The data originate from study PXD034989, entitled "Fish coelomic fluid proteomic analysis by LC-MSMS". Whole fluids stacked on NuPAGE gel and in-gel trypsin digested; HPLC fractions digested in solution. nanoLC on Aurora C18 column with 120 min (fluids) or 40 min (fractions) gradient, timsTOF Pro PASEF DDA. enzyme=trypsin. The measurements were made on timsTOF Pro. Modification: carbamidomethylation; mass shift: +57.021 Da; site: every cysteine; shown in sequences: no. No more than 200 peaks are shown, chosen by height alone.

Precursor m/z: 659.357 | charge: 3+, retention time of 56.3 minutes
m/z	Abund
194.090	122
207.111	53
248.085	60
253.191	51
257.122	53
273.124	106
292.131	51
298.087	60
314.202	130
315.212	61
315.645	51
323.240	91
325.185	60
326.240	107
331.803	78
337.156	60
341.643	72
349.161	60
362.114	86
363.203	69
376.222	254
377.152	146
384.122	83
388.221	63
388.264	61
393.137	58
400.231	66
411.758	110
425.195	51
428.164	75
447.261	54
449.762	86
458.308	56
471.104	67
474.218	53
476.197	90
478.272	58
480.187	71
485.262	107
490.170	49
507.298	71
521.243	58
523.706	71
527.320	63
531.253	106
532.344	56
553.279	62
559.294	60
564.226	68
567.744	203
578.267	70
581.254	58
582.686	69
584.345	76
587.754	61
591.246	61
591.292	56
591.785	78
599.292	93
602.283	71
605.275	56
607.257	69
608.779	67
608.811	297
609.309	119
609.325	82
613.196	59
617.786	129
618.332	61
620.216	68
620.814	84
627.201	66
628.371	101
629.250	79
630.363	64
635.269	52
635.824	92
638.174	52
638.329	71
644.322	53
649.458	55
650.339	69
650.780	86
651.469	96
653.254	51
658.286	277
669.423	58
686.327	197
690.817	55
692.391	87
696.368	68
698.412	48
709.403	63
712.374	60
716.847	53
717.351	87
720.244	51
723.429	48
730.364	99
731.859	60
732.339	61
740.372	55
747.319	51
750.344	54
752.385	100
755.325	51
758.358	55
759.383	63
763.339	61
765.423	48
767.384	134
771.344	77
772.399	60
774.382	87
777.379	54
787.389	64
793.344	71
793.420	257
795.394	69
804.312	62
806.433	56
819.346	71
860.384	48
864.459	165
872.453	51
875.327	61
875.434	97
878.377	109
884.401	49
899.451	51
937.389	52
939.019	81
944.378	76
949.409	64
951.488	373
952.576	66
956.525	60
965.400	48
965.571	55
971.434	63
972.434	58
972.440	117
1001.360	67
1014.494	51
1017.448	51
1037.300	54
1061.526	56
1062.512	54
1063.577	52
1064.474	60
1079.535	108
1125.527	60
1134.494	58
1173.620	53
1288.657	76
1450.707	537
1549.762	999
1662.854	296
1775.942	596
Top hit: TVLIVYAHQSAGSFNAAVK
Posterior probability: 0.99
Molecular formula: C90H142N24O26
Theoretical neutral mass: 1975.0527 Da
Intensity explained: 34%
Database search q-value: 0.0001
Order taken from the database: T1-V2, G12-S13, F14-K19
Marked peaks: 325.185 y6²⁺ | 793.420 y8 | 864.459 y9 | 951.488 y10 | 1079.535 y11 | 608.811 y12²⁺ | 644.322 y13²⁺ | 1450.707 y14 | 1549.762 y15 | 1662.854 y16 | 1775.942 y17 | 314.202 b3 | 485.262 y5-NH3 | 1061.526 y11-H2O | 1062.512 y11-NH3 | 635.824 y13-NH3²⁺ | 716.847 y14-H2O²⁺ | 717.351 y14-NH3²⁺ | 257.122 internal-NAA | 292.131 internal-GSF | 326.240 internal-VLI | 376.222 internal-IVY | 447.261 internal-IVYA | 609.309 y12²⁺ iso1